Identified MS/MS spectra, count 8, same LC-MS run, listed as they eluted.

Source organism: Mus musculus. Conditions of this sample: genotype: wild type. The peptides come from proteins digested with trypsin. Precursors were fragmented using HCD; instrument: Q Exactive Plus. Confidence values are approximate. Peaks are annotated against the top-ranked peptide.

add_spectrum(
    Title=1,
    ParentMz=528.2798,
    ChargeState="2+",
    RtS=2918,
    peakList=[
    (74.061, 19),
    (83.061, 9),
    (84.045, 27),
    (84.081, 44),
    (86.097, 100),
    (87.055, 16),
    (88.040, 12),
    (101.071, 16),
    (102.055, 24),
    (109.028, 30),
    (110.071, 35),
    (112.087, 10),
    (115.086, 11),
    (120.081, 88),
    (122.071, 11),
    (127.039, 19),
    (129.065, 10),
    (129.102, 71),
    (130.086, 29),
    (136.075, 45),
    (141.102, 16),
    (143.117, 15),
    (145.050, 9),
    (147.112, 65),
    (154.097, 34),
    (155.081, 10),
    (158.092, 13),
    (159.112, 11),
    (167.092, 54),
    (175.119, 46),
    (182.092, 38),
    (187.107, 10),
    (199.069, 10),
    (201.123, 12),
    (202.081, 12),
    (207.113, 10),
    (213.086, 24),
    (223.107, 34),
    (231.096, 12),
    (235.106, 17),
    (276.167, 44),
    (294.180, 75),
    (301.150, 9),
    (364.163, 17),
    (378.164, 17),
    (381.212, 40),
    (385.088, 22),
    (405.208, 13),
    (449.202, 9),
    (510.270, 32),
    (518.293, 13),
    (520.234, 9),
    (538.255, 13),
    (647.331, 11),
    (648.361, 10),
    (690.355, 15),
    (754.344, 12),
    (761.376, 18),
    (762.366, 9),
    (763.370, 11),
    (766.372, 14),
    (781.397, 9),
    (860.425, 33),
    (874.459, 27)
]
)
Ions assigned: 74.061 immonium T, 84.045 immonium E-18, 84.081 immonium K-17, 86.097 immonium L/I, 88.040 immonium D, 102.055 immonium E, 112.087 immonium R-17, 120.081 immonium F, 158.092 y1-17, 175.119 y1, 276.167 y2, 518.293 b4, 538.255 y4, 763.370 b6-17
Best hit: KLFEFDTR, probability 0.85; else another sequence or form, probability 0.15

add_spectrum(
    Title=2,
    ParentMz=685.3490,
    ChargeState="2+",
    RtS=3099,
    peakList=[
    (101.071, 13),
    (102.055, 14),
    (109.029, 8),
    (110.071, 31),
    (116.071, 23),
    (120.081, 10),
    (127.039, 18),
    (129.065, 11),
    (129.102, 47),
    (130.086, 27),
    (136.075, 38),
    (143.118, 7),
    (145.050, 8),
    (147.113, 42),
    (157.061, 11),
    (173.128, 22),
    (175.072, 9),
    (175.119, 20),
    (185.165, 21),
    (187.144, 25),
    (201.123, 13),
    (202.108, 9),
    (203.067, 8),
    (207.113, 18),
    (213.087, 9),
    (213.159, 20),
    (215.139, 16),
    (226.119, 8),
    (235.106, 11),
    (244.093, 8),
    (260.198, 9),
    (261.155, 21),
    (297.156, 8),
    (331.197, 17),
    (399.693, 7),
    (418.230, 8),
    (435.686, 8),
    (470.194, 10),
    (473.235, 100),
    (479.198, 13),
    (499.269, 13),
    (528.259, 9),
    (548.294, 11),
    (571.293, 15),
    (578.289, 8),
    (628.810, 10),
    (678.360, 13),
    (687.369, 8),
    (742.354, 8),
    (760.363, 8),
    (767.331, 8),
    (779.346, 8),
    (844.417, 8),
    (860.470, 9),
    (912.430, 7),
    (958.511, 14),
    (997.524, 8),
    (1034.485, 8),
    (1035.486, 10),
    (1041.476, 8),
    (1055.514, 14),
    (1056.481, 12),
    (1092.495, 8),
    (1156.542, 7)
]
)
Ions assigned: 101.071 immonium Q, 102.055 immonium E, 110.071 immonium H, 129.102 y1-18, 130.086 y1-17, 147.113 y1, 201.123 a2, 260.198 y2, 499.269 y8^2+, 571.293 y10^2+, 628.810 y11^2+, 767.331 b7, 860.470 y7, 997.524 y8, 1092.495 b10-18
Best hit: LDGSHQELETLK, probability 0.99

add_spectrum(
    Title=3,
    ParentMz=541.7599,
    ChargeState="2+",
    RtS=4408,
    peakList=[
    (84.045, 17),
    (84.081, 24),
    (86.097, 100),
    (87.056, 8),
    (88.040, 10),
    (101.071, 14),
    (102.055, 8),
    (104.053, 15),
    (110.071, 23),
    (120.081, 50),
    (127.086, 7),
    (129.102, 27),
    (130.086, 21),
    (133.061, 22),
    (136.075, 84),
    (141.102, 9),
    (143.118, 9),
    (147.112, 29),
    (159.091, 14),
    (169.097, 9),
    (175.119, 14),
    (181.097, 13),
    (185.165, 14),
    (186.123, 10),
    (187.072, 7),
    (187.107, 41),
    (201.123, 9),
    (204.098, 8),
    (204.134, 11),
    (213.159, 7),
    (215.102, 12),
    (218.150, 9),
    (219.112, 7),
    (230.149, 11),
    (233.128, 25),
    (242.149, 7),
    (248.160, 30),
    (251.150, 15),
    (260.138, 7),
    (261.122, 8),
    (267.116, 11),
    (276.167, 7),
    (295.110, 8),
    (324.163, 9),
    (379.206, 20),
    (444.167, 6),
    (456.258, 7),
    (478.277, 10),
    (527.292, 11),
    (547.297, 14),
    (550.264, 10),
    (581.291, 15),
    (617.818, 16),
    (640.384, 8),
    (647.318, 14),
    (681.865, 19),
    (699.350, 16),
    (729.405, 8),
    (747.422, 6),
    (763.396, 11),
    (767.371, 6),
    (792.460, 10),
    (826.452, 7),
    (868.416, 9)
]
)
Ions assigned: 84.045 immonium E-18, 84.081 immonium K-17, 88.040 a1, 102.055 immonium E, 129.102 y1-18, 130.086 y1-17, 136.075 immonium Y, 147.112 y1, 159.091 immonium W, 187.107 a2, 201.123 y2-17, 215.102 b2, 218.150 y2, 581.291 y5, 767.371 y6, 868.416 y7
Best hit: DVTWAYEAK, probability 0.99

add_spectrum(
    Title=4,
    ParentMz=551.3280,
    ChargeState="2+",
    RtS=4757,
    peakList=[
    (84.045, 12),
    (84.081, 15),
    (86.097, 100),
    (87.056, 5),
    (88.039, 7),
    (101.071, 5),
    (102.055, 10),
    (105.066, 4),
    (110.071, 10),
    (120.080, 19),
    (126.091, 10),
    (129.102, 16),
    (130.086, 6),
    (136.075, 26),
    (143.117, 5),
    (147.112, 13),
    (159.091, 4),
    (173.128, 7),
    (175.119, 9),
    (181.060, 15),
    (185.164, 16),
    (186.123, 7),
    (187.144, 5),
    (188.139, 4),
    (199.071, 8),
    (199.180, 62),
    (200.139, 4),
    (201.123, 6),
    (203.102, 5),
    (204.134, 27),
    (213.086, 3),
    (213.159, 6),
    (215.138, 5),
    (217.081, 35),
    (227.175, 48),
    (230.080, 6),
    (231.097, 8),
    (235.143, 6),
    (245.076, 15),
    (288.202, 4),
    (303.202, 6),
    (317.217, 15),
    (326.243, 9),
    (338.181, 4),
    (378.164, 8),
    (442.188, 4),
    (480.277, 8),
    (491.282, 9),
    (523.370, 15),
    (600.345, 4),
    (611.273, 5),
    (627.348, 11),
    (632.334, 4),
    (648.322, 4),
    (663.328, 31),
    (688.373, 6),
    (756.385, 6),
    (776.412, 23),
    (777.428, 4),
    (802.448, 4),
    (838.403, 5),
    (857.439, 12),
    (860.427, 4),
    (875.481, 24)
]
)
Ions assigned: 84.081 immonium K-17, 86.097 immonium L/I, 88.039 immonium D, 129.102 y1-18, 130.086 y1-17, 147.112 y1, 173.128 int. TV-28, 185.164 int. IV-28, 186.123 y2-18, 199.180 a2, 201.123 int. TV, 204.134 y2, 213.159 int. IV, 227.175 b2, 303.202 y3, 326.243 b3, 491.282 y5, 663.328 y7, 776.412 y8, 875.481 y9
Best hit: LIVIGDSTVGK, probability 0.99
Likely interfering peptide: DETEFYLGK, 2+, precursor 551.26. Ions: 245.076 b2, 317.217 y3, 480.277 y4, 627.348 y5, 756.385 y6, 857.439 y7

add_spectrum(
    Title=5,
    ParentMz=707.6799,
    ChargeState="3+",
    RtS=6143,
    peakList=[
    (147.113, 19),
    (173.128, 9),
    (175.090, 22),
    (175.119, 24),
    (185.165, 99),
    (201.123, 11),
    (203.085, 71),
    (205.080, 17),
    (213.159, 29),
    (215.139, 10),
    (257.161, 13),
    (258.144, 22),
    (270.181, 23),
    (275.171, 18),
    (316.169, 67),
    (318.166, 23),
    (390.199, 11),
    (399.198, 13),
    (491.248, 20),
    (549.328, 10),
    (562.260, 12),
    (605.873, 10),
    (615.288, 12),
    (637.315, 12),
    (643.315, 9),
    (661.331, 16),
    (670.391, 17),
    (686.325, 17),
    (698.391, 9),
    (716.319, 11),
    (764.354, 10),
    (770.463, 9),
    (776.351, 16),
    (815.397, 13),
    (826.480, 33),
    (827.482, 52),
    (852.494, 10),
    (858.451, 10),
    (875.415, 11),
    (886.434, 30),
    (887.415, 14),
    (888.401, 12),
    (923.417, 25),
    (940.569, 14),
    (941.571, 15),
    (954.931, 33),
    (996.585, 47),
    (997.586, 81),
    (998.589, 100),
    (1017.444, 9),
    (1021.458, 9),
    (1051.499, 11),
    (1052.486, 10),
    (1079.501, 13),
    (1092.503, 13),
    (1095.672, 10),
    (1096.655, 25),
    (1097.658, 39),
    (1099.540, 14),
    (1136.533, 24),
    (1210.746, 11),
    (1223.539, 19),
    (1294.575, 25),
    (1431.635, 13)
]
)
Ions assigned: 147.113 y1, 185.165 a2, 213.159 b2, 257.161 y2-18, 258.144 y2-17, 270.181 b3, 275.171 y2, 390.199 y3, 491.248 y4, 716.319 y12^2+, 764.354 y6, 954.931 y17^2+, 1021.458 y8, 1092.503 y9, 1223.539 y10, 1294.575 y11, 1431.635 y12
Best hit: VIGVSSFHAMAEQC(cam)ITDQK, probability 0.90

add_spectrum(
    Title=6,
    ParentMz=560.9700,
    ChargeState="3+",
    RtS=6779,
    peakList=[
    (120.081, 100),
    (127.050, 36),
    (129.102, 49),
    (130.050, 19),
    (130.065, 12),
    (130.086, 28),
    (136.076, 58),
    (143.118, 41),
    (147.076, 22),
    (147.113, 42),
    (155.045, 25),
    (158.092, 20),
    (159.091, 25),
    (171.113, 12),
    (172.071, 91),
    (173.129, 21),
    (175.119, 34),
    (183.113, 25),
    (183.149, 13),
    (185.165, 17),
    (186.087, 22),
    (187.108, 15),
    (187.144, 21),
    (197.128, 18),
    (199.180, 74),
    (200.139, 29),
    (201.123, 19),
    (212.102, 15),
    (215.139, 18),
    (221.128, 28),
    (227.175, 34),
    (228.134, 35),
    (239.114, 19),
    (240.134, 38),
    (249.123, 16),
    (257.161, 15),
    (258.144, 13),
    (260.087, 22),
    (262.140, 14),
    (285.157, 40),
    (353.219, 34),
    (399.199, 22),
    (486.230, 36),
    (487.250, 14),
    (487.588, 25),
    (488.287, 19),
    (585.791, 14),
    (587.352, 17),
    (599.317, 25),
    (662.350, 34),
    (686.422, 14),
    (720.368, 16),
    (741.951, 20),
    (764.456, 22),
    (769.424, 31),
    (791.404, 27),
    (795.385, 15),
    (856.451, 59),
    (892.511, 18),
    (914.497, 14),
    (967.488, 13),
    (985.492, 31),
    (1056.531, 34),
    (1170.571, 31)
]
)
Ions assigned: 129.102 y1-18, 130.086 y1-17, 147.113 y1, 155.045 b2-17, 172.071 b2, 240.134 int. SGL-18, 257.161 a3, 258.144 int. SGL, 262.140 y2, 285.157 b3, 399.199 y3, 486.230 y4, 585.791 y11^2+, 599.317 y5, 769.424 y7, 856.451 y8, 967.488 y9-18, 985.492 y9, 1056.531 y10, 1170.571 y11
Best hit: GNLLINAESGLLSHDK, probability 0.99

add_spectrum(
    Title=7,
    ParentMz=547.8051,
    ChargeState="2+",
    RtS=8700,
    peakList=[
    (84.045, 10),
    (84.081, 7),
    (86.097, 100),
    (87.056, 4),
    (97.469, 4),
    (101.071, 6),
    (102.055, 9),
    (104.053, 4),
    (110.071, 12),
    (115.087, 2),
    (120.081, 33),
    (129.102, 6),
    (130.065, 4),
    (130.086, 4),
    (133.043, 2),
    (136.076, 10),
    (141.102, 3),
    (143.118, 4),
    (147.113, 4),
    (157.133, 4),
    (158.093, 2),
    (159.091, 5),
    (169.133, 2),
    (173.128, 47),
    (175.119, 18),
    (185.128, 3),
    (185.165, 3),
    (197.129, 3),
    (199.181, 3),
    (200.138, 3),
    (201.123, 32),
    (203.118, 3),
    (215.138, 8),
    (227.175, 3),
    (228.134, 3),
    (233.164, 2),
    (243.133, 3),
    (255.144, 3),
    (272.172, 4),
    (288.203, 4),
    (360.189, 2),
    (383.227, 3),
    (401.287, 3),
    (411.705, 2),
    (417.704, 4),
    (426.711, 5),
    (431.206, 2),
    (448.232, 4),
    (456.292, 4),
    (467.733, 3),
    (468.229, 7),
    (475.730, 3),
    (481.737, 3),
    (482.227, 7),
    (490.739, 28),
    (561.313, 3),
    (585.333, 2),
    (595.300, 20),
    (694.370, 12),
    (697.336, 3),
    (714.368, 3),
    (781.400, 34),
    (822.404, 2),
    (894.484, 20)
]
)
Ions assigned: 84.081 immonium K-17, 86.097 immonium L/I, 104.053 immonium M, 120.081 immonium F, 129.102 y1-18, 130.086 y1-17, 147.113 y1, 173.128 a2, 201.123 b2, 383.227 b4-18, 694.370 y5, 781.400 y6, 894.484 y7
Best hit: LSLSRM(ox)PFK, probability 0.95

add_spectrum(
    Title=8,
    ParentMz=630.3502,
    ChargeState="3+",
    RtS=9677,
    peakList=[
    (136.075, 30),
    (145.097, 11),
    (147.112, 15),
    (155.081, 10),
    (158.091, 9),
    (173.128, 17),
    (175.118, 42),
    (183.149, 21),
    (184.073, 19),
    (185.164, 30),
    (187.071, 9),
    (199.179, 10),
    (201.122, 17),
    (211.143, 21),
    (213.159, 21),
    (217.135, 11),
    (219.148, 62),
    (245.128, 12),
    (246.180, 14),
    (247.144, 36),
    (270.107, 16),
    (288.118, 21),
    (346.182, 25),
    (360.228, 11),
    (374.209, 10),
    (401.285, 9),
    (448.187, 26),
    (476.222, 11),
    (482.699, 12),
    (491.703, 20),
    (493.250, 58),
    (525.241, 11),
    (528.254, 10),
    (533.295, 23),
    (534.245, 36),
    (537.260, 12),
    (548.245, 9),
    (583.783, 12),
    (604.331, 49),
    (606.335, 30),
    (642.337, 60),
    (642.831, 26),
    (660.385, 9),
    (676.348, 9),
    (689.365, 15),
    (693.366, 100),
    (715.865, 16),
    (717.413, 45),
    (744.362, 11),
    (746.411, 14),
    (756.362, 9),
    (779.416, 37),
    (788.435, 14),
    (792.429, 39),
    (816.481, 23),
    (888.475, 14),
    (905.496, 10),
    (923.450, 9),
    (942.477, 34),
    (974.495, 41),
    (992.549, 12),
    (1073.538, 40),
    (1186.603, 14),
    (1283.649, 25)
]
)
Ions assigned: 136.075 immonium Y, 147.112 y1, 217.135 a2, 245.128 b2, 246.180 y2, 270.107 int. SAE-18, 288.118 int. SAE, 374.209 int. PLY, 533.295 y5, 604.331 y6, 689.365 b6, 717.413 y7, 788.435 b7, 816.481 y8, 974.495 b9
Best hit: FPAPLYVGEVVLASAEVK, probability 0.99